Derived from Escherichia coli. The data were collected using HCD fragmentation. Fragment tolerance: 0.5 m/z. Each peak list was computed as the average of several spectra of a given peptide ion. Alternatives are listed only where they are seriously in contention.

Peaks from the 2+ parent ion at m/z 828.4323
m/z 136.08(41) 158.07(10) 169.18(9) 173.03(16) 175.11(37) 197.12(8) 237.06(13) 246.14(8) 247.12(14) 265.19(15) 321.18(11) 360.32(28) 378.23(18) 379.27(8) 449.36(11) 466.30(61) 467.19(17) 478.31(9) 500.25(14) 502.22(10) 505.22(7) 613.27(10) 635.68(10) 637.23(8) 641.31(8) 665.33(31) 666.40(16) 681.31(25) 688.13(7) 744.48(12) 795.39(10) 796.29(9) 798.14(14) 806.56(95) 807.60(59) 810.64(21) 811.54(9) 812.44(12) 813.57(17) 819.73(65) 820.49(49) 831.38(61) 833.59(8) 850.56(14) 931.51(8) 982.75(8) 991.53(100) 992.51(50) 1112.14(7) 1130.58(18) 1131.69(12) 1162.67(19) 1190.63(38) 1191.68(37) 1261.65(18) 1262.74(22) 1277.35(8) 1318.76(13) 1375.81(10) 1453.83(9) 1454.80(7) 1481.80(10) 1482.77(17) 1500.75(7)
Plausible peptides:
- YTIMRPVSIEAGYR (confidence 99%)
Modified residues: none
Chemical formula: C74H118N20O21S
Intensity explained: 49%
Source protein: Outer membrane protein YfaZ (yfaZ, P76471)
Taxon: Escherichia coli
Matched peaks:
m/z 136.08(41) [?] 158.07(10) [y1-NH3] 169.18(9) [?] 173.03(16) [?] 175.11(37) [y1] 197.12(8) [?] 237.06(13) [a2] 246.14(8) [?] 247.12(14) [b2-H2O] 265.19(15) [b2] 321.18(11) [y2-NH3] 360.32(28) [b3-H2O] 378.23(18) [b3] 379.27(8) [?] 449.36(11) [?] 466.30(61) [y4] 467.19(17) [y4 iso1] 478.31(9) [?] 500.25(14) [?] 502.22(10) [?] 505.22(7) [?] 613.27(10) [?] 635.68(10) [?] 637.23(8) [a5] 641.31(8) [?] 665.33(31) [b5] 666.40(16) [b5 iso1] 681.31(25) [?] 688.13(7) [?] 744.48(12) [b6-H2O] 795.39(10) [y7] 796.29(9) [?] 798.14(14) [?] 806.56(95) [?] 807.60(59) [?] 810.64(21) [?] 811.54(9) [?] 812.44(12) [?] 813.57(17) [?] 819.73(65) [prec-H2O++] 820.49(49) [?] 831.38(61) [?] 833.59(8) [a7] 850.56(14) [?] 931.51(8) [b8-NH3] 982.75(8) [?] 991.53(100) [y9] 992.51(50) [y9 iso1] 1112.14(7) [?] 1130.58(18) [y10-NH3] 1131.69(12) [y10-NH3 iso1] 1162.67(19) [a10] 1190.63(38) [b10] 1191.68(37) [?] 1261.65(18) [b11] 1262.74(22) [?] 1277.35(8) [?] 1318.76(13) [b12] 1375.81(10) [?] 1453.83(9) [?] 1454.80(7) [?] 1481.80(10) [b13] 1482.77(17) [?] 1500.75(7) [?]